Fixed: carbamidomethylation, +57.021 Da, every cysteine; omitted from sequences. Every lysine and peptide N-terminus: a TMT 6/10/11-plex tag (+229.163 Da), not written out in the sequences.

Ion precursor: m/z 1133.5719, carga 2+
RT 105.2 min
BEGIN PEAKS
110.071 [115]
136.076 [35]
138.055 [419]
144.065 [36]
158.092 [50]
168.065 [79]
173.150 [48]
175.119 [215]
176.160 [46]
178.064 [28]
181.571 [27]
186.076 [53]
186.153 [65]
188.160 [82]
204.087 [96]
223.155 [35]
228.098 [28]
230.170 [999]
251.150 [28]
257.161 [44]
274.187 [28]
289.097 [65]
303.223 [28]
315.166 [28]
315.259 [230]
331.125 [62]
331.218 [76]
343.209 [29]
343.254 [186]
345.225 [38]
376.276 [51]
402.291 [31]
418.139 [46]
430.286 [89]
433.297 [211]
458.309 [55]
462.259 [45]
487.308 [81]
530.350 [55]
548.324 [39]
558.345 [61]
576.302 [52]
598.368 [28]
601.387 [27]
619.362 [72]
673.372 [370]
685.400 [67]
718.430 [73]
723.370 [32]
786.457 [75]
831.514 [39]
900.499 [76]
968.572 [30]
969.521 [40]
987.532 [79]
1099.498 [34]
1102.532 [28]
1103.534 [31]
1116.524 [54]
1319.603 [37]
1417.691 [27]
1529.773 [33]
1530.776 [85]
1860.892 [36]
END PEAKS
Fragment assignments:
175.12: y1 +R
274.19: y2 +V
345.23: y3 +A
458.31: y4 +L
343.25: b1 +I
430.29: b2 +S
487.31: b3 +G
558.35: b4 +A
673.37: b5 +D
786.46: b6 +I
900.50: b7 +N
987.53: b8 +S
158.09: y1-NH3
257.16: y2-NH3
598.37: y6-CH4SO
685.40: y7-CH4SO
1102.53: y10-CH4SO
1529.77: y14-CH4SO
969.52: b8-H2O
315.26: a1
402.29: a2
530.35: a4
315.17: internal INS
331.13: internal SGAD
418.14: internal CQE
230.17: cleaved tag
1103.53: y10-CH4SO iso1
Proposed peptides:
#1 ISGADINSICQESGM[+15.9949]LAVR	0.99
Formula: C90[13C]4H161N26[15N]O33S2; Monoisotopic mass: 2265.1296 Da; Share of listed intensity explained: 57%; Bonds covered: 12 of 18; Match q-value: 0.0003; From protein: 26S proteasome regulatory subunit 6B (Psmc4, P54775); Order not shown by the fragments: I9-M15

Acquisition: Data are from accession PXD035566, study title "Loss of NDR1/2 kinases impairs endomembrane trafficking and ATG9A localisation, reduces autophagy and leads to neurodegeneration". The sample material stems from Mus musculus. The sample: strain: C57BL/6J background; material: hippocampus; time: postnatal day 20; extract: total proteome (phospho-enrichment flow-through), high-pH reversed-phase fraction; tmt mix: 5 control and 5 Ndr1/2 double knockout hippocampi; fraction: high-pH fraction 4. For digestion, trypsin was used. Tandem mass spectra were obtained on Orbitrap Eclipse by means of HCD fragmentation.